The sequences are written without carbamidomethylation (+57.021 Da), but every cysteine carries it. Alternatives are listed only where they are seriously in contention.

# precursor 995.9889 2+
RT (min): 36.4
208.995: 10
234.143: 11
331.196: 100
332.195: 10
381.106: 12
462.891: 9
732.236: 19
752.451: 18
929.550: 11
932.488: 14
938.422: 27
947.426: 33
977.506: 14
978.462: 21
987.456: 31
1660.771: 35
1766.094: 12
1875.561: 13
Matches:
1. NGSDDQDKKVETLMVPSK (toss-up)
Neutral mass: 1989.963 Da
Assigned peaks: 234.143 (y2) | 331.196 (y3) | 732.236 (b7) | 1660.771 (b15)

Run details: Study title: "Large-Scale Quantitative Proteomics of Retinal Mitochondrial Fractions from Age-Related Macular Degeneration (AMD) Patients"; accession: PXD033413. The biological material was derived from Homo sapiens. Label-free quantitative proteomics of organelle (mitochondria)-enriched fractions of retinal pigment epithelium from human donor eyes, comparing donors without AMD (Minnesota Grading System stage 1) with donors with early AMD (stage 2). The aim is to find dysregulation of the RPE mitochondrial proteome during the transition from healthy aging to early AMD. Proteolysis was carried out with trypsin. These spectra were measured on Orbitrap Fusion Lumos.